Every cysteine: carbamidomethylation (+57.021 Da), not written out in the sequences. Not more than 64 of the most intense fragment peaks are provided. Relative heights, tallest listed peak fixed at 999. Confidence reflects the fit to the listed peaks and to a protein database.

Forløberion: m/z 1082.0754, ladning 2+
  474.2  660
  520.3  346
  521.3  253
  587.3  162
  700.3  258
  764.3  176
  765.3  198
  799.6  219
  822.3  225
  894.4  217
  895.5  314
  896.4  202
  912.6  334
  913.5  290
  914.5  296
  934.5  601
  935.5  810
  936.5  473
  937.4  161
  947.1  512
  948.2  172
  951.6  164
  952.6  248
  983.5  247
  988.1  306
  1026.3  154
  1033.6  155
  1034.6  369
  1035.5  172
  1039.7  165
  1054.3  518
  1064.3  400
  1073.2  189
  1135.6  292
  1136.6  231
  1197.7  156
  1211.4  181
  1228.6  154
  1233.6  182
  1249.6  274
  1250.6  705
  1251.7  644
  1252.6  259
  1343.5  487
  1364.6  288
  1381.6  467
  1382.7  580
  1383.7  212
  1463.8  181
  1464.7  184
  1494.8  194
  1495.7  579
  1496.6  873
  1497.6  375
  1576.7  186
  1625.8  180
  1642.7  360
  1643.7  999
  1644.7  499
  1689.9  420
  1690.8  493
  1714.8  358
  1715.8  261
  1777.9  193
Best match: MTQEEYALLTAIVILSPDR 0.90
Modified residues: none | Cleavages seen: 8 of 18 | Order not fixed by the main ion series: M1-Y6, A7-L8, L9-T10, S16-R19
Identified fragments:
474.2  y4
587.3  y5
700.3  y6
799.6  y7
912.6  y8
983.5  y9
1197.7  y11
1381.6  y13
1364.6  b12
1463.8  b13
1576.7  b14
1689.9  b15
894.4  y8-18
895.5  y8-17
764.3  b6-18
765.3  b6-17
1233.6  b11-18
1073.2  precursor-18^2+
896.4  y8-17 isotope
1464.7  b13 isotope
1690.8  b15 isotope

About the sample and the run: Sample details: run type: standard; material: synthetic tryptic peptide pool. Fragmentation: CID; instrument: Orbitrap Fusion ETD. MS2 resolution: low (0.5 m/z tolerance). Sample: chemically synthesised peptides.